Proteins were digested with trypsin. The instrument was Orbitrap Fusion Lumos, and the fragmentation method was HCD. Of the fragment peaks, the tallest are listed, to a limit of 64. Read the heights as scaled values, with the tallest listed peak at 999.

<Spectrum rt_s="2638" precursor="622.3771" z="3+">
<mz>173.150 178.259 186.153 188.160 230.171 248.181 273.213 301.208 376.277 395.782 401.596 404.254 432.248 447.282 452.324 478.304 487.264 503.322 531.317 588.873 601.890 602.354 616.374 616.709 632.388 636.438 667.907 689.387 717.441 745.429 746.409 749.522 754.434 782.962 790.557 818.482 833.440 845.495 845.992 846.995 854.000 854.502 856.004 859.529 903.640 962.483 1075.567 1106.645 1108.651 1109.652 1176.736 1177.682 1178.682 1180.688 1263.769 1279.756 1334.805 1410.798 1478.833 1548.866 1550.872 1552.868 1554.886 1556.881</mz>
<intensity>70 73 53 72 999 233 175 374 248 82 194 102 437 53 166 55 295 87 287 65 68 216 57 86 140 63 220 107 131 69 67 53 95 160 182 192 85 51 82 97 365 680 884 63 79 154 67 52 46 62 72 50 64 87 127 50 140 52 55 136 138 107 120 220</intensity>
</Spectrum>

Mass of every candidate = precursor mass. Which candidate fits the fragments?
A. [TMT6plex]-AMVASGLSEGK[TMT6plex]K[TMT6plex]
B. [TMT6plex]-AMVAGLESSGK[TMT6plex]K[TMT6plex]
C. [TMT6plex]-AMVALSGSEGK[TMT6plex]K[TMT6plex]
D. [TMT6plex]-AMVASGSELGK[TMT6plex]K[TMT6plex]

Option D: [TMT6plex]-AMVASGSELGK[TMT6plex]K[TMT6plex]. The b and y ions that match come to 19 for A, 15 for B, 15 for C and 23 for D.

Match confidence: 99%
Assigned peaks:
- cleaved tag, 230.171
- a1, 273.213
- b1, 301.208
- y1, 376.277
- y3(2+), 395.782
- a2, 404.254
- b2, 432.248
- y4(2+), 452.324
- a3, 503.322
- b3, 531.317
- y7(2+), 588.873
- b4, 602.354
- precursor-H2O(3+), 616.374
- precursor-H2O(3+) M+1, 616.709
- y8(2+), 632.388
- y9(2+), 667.907
- b5, 689.387
- y10(2+), 717.441
- b11(2+), 745.429
- b6, 746.409
- y11(2+), 782.962
- y3, 790.557
- b7, 833.440
- y4, 903.640
- b8, 962.483
- b9, 1075.567
- y7, 1176.736
- y8, 1263.769
- y9, 1334.805